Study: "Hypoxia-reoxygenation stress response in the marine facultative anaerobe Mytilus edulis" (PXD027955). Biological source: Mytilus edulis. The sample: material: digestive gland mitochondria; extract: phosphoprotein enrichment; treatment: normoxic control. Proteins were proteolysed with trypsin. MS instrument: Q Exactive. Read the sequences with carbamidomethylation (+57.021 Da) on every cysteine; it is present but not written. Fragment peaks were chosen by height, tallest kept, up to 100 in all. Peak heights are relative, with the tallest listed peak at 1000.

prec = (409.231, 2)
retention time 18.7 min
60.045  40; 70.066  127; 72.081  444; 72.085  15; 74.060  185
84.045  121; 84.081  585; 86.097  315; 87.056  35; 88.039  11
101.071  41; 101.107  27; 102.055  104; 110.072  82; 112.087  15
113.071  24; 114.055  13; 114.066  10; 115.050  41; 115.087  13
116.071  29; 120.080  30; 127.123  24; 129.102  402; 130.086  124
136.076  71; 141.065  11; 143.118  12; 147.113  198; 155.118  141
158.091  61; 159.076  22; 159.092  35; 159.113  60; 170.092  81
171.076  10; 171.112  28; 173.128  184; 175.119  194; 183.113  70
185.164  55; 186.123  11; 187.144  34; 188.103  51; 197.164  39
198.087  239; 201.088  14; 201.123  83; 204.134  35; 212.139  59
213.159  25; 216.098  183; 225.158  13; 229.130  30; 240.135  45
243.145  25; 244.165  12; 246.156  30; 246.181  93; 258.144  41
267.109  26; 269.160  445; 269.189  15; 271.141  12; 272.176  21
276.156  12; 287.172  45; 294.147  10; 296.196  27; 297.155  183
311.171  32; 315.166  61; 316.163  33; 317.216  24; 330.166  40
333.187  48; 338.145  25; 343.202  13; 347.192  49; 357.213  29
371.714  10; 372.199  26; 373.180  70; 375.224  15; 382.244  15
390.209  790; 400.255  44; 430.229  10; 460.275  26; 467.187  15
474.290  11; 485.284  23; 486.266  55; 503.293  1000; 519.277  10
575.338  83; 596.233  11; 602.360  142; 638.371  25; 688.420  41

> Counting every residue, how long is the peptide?
Peptide length = 9 residues.

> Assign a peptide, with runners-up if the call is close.
GGTVIGSAR
Certainty: 99%

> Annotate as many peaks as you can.
m/z 503.293: y5
m/z 390.209: y4
m/z 72.081: immonium V
m/z 86.097: immonium L/I
m/z 198.087: b3-H2O
m/z 175.119: y1
m/z 74.060: immonium T
m/z 173.128: int(TV-CO)
m/z 216.098: b3
m/z 297.155: b4-H2O
m/z 602.360: y6
m/z 201.123: int(TV)
m/z 183.113: int(TV-H2O)
m/z 373.180: y4-NH3
m/z 158.091: y1-NH3
m/z 315.166: b4
m/z 185.164: int(VI-CO)
m/z 486.266: y5-NH3
m/z 188.103: a3
m/z 333.187: y3
m/z 240.135: int(GTV-H2O)
m/z 287.172: a4
m/z 258.144: int(GTV)
m/z 115.050: b2
m/z 60.045: immonium S
m/z 87.056: a2
m/z 316.163: y3-NH3
m/z 229.130: y2-NH3
m/z 246.156: y2
m/z 357.213: int(VIGS)
m/z 171.112: int(IG)
m/z 372.199: y4-H2O
m/z 243.145: y5-H2O 2+
m/z 213.159: int(VI)
m/z 485.284: y5-H2O
m/z 159.076: int(GT)
m/z 112.087: immonium R-NH3
m/z 343.202: y7-H2O 2+
m/z 143.118: int(IG-CO)
m/z 141.065: int(GT-H2O)
m/z 371.714: y8-H2O 2+

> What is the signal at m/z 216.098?
The ion b3 gives the peak at m/z 216.098; it corresponds to the first 3 residues (GGT), charge 1+.